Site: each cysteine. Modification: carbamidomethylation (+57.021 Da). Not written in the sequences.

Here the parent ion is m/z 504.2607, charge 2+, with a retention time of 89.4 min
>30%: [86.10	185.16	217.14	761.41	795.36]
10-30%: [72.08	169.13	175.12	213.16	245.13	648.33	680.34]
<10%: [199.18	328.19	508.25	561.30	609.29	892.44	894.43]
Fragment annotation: 175.12 -> y1 +R; 508.25 -> y4 +FAD; 609.29 -> y5 +T; 680.34 -> y6 +A; 795.36 -> y7 +D; 894.43 -> y8 +V; 213.16 -> b2 +LV; 328.19 -> b3 +D; 185.16 -> a2; 72.08 -> imm V; 86.10 -> imm L/I
Rank 1: LVDATFADR
P(correct): 99%
PTMs: none | Formula: C44H70N12O15 | Theoretical neutral mass: 1006.5084 Da | Precursor error: -1.5 ppm | Bond coverage: 6 of 8 | Protein match: Acetylornithine aminotransferase (argD, P59319) | Protein's organism: Pseudomonas putida | Order not fixed by the main ion series: F6-D8

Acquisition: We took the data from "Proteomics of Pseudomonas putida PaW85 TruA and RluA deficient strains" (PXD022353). Taxon: Pseudomonas putida KT2440. Experimental condition: strain: PaW85 (KT2440 isogenic); material: whole cells; genotype: truA deletion; medium: M9 glucose + casamino acids; time: mid-log phase. Digestion enzyme: trypsin. Spectrometer: LTQ Orbitrap XL.